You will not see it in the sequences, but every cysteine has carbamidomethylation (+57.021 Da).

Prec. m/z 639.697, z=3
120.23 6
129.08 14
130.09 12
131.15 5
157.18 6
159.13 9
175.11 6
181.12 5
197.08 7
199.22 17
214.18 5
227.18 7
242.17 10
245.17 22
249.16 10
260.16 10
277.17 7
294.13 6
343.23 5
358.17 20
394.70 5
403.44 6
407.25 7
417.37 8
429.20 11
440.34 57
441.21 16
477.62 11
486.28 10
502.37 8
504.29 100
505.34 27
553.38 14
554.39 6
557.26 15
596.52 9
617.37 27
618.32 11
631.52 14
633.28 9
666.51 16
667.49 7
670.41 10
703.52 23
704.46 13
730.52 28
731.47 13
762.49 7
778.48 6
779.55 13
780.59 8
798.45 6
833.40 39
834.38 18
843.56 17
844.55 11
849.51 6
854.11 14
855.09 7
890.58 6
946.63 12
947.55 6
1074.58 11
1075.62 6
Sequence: FEKLDEALQIILPM[Oxidation]LK 99%
Modifications: oxidation on M14
Molecular formula: C89H149N19O25S
Calculated monoisotopic mass: 1916.0693 Da
Share of listed intensity explained: 49%
Bond coverage: 11 of 15
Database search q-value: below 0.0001
Protein match: Luciferase-like oxidoreductase (MSMEI_3535, I7FMR4)
Position in protein: 135-150
Neutral mass: 1916.069 Da
Order not shown by the fragments: F1-E2, K3-D5, L15-K16
Peak assignments:
120.23 6 ?
129.08 14 y1-H2O
130.09 12 ?
131.15 5 ?
157.18 6 ?
159.13 9 ?
175.11 6 ?
181.12 5 ?
197.08 7 ?
199.22 17 ?
214.18 5 ?
227.18 7 ?
242.17 10 y2-H2O
245.17 22 ?
249.16 10 a2
260.16 10 y2
277.17 7 b2
294.13 6 ?
343.23 5 ?
358.17 20 ?
394.70 5 ?
403.44 6 ?
407.25 7 y3
417.37 8 b7++
429.20 11 ?
440.34 57 ?
441.21 16 ?
477.62 11 ?
486.28 10 y8++ or y4-H2O
502.37 8 ?
504.29 100 y4
505.34 27 y4 iso1
553.38 14 ?
554.39 6 ?
557.26 15 ?
596.52 9 ?
617.37 27 y5
618.32 11 y5 iso1
631.52 14 ?
633.28 9 b5
666.51 16 ?
667.49 7 ?
670.41 10 ?
703.52 23 ?
704.46 13 ?
730.52 28 y6
731.47 13 y6 iso1
762.49 7 b6
778.48 6 ?
779.55 13 ?
780.59 8 ?
798.45 6 ?
833.40 39 b7
834.38 18 b7 iso1
843.56 17 y7
844.55 11 y7 iso1
849.51 6 ?
854.11 14 ?
855.09 7 ?
890.58 6 ?
946.63 12 b8
947.55 6 b8 iso1
1074.58 11 b9
1075.62 6 b9 iso1

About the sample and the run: Species of origin: Mycolicibacterium smegmatis. Proteins were cut into peptides with trypsin. The experiment used Orbitrap Fusion as its mass spectrometer. MS2 resolution: low (0.5 m/z tolerance).